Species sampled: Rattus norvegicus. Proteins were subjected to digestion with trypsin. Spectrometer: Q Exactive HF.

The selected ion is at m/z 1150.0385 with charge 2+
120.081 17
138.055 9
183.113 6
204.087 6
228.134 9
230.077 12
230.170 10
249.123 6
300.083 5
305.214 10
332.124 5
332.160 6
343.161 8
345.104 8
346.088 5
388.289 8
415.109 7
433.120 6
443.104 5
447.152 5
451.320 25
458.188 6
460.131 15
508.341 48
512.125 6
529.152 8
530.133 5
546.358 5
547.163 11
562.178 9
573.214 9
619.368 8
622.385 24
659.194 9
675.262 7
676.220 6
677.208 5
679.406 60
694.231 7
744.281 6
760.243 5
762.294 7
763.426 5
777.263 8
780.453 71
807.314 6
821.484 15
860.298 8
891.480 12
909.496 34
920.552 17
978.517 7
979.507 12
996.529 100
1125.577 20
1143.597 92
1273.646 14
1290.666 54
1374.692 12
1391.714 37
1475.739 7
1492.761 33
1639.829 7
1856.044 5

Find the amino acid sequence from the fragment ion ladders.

The precursor has m/z 1150.0385 and charge 2+, which gives a neutral mass of 2298.062 Da.

Reading the y ions from the C-terminus, with water plus a proton (19.018) as the start:
y1 451.320: +432.302 = K(+304.21)
y2 508.341: +57.021 = G
y3 622.385: +114.044 = N
y4 679.406: +57.021 = G
y5 780.453: +101.047 = T
y6 909.496: +129.043 = E
y7 996.529: +87.033 = S
y8 1143.597: +147.068 = F
y9 1290.666: +147.069 = F
y10 1391.714: +101.048 = T
y11 1492.761: +101.047 = T
y12 1639.829: +147.068 = F
From the last y ion to the intact peptide (MH+): 659.24 = unidentified residues

b ladder (N-terminus first), start = proton (1.007):
b2 228.134: +227.127 = a gap that may be A + R, or L/I + N, or Q + V (this step gives no order)
b3 343.161: +115.027 = D
b4 458.188: +115.027 = D
b5 573.214: +115.026 = D
b7 807.314: +234.100 = a gap that may be A + Y, or F + S, or H + P (this step gives no order)

Given the precursor mass, the b ion at 573.214 and the y ion at 1639.829 break bonds that are 87.03 apart: S

Putting the steps together: [227.127 Da]DDDSFTTFFSETGNGK(tmtpro). This is not a full sequence.

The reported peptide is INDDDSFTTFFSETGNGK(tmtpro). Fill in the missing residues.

IN weighs 227.127, for the gap of 227.127.
The whole peptide comes to 2298.061 Da, against 2298.062 measured.

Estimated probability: 99%
Ion assignments: 120.081 = imm. F; 228.134 = b2; 230.077 = internal-ND; 249.123 = internal-FT; 305.214 = intact tag; 343.161 = b3; 345.104 = internal-NDD; 346.088 = internal-DDD; 433.120 = internal-DDDS; 451.320 = y1; 458.188 = b4; 460.131 = internal-NDDD; 508.341 = y2; 573.214 = b5; 622.385 = y3; 679.406 = y4; 763.426 = y5-NH3; 780.453 = y5; 807.314 = b7; 891.480 = y6-H2O; 909.496 = y6; 978.517 = y7-H2O; 979.507 = y7-NH3; 996.529 = y7; 1125.577 = y8-H2O; 1143.597 = y8; 1273.646 = y9-NH3; 1290.666 = y9; 1374.692 = y10-NH3; 1391.714 = y10; 1475.739 = y11-NH3; 1492.761 = y11; 1639.829 = y12